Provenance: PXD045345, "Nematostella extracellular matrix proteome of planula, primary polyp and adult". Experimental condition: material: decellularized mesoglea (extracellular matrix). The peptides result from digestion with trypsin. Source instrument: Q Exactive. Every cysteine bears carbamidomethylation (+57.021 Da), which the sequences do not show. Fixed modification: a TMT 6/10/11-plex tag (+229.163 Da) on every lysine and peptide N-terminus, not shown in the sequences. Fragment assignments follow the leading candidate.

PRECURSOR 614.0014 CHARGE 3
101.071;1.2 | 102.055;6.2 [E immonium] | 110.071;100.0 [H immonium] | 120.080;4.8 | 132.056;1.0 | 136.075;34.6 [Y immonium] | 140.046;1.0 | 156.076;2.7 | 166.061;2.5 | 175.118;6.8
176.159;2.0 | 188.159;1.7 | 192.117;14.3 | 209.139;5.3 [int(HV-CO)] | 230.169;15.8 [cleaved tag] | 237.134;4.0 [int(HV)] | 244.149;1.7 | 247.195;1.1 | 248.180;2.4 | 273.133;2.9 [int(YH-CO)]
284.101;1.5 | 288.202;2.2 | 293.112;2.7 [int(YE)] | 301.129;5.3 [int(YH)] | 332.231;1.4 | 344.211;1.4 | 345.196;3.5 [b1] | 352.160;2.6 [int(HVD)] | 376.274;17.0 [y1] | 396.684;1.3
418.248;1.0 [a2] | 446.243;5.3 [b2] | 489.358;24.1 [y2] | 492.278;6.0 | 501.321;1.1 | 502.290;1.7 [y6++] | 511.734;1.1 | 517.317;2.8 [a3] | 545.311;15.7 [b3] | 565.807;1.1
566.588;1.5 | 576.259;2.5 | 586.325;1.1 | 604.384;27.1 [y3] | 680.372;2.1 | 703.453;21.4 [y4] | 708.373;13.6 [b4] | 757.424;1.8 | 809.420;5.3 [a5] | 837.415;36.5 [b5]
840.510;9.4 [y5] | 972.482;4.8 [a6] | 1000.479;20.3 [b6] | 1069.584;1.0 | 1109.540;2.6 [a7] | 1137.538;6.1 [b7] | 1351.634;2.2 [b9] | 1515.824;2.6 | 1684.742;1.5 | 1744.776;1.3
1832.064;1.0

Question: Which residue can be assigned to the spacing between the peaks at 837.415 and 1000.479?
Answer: Subtraction gives 163.064, which matches the residue mass of tyrosine (Y) (163.063).

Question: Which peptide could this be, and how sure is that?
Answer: DTVYEYHVDIK (0.99)